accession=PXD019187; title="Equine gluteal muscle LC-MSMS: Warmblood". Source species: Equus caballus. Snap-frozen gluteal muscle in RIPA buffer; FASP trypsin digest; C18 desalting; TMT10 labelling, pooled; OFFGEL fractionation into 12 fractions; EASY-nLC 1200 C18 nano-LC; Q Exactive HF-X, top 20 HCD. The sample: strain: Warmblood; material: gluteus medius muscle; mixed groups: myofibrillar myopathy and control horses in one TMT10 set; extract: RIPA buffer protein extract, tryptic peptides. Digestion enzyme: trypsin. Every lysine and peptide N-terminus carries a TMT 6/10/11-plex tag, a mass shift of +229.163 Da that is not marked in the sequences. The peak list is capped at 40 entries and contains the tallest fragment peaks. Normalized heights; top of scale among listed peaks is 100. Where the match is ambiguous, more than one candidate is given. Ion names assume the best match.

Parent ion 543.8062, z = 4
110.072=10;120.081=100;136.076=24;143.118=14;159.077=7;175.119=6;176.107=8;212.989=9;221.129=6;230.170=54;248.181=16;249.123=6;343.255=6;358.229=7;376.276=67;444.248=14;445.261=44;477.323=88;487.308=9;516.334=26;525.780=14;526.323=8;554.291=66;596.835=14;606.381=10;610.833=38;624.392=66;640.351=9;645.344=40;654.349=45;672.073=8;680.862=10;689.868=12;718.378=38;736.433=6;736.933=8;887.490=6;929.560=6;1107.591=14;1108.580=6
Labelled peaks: y_1 +K 376.28, y_2 +T 477.32, y_3 +F 624.39, b_6 887.49, b_6^2+ 444.25, b_7^2+ +Y 525.78, b_8^2+ +G 554.29, b_9^2+ +L 610.83, b_10^2+ +S 654.35, b_11^2+ +A 689.87, b_12^2+ +G 718.38, y_3-H2O 606.38, b_10-H2O^2+ 645.34, b_11-H2O^2+ 680.86, internal-SA 159.08, internal-FT-CO 221.13, internal-FT 249.12, immonium F 120.08, immonium Y 136.08, whole tag 230.17
Proposed sequence: RANNTTYGLSAGIFTK
Confidence: very high
Elemental formula: C91[13C]8H160N24[15N]2O28
Cleavages seen: 10 of 15
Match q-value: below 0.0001
Protein match: aldehyde dehydrogenase (NAD(+)) (ALDH1A1, A0A3Q2KZJ6)
Location: 467-482
Observed mass: 2171.196 Da